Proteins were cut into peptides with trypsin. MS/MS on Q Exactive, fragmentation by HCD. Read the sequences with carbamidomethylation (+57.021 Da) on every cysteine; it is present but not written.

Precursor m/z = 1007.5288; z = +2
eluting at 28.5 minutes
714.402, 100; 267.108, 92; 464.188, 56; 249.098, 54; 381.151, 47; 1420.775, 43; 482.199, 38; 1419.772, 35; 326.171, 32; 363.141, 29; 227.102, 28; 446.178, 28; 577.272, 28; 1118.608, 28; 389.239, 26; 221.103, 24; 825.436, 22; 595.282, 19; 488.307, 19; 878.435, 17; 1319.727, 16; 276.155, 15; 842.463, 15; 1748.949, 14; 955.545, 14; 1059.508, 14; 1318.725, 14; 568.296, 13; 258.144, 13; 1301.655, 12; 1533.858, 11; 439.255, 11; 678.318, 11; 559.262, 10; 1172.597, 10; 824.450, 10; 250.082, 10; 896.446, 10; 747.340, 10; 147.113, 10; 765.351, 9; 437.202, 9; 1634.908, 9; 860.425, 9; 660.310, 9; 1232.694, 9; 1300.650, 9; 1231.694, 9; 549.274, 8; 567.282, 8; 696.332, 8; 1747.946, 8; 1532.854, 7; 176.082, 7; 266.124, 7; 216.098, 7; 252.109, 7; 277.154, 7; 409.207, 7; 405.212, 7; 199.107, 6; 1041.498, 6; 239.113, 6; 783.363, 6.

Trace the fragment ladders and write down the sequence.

At charge 2+, a precursor m/z of 1007.5288 gives a neutral mass of 2013.043 Da.

Beginning at water plus a proton (19.018), read the y ions from the C-terminus:
y1 147.113: +128.095 = K
y2 276.155: +129.042 = E
y3 389.239: +113.084 = L/I
y4 488.307: +99.068 = V
y6 714.402: +226.095 = perhaps E + P (order unknown)
y7 842.463: +128.061 = Q
y8 955.545: +113.082 = L/I
y9 1118.608: +163.063 = Y
y10 1231.694: +113.086 = L/I
y11 1318.725: +87.031 = S
y12 1419.772: +101.047 = T
y13 1532.854: +113.082 = L/I
y15 1747.946: +215.092 = perhaps N + T, or Q + S (order unknown)
The last y ion falls 266.10 short of MH+, which corresponds to perhaps E + H (order unknown)

b series, N-terminal end first, starting from the mass of a proton (1.007):
b2 267.108: +266.101 = perhaps E + H (order unknown)
b3 381.151: +114.043 = N
b4 482.199: +101.048 = T
b5 595.282: +113.083 = L/I
b6 696.332: +101.050 = T
b7 783.363: +87.031 = S
b8 896.446: +113.083 = L/I
b9 1059.508: +163.062 = Y
b10 1172.597: +113.089 = L/I
b11 1300.650: +128.053 = Q

That gives <gap 266.101>NTLTSLYLQ<gap 226.095>VLEK; these steps do not settle the rest. L is written for L/I.

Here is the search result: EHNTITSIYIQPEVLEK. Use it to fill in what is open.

266.101 Da is EH, whose residues add up to 266.102.
226.095 Da is PE, whose residues add up to 226.095.
Whole peptide: calculated 2013.042 Da, measured 2013.043.

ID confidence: confident, 99%
Explained peaks: 147.113 y1; 276.155 y2; 389.239 y3; 488.307 y4; 714.402 y6; 842.463 y7; 955.545 y8; 1118.608 y9; 1231.694 y10; 1318.725 y11; 1419.772 y12; 1532.854 y13; 1747.946 y15; 267.108 b2; 381.151 b3; 482.199 b4; 595.282 b5; 696.332 b6; 783.363 b7; 896.446 b8; 1059.508 b9; 1172.597 b10; 1300.650 b11; 258.144 y2-H2O; 824.450 y7-H2O; 825.436 y7-NH3; 249.098 b2-H2O; 363.141 b3-H2O; 464.188 b4-H2O; 577.272 b5-H2O; 678.318 b6-H2O; 765.351 b7-H2O; 878.435 b8-H2O; 1041.498 b9-H2O; 239.113 a2; 199.107 internal PE-CO; 216.098 internal NT; 227.102 internal PE; 252.109 internal HN; 277.154 internal IY; 326.171 internal PEV; 405.212 internal YIQ; 439.255 internal PEVL; 568.296 internal PEVLE; 1232.694 y10 iso1; 1301.655 b11 iso1; 1319.727 y11 iso1; 1420.775 y12 iso1; 1533.858 y13 iso1; 1748.949 y15 iso1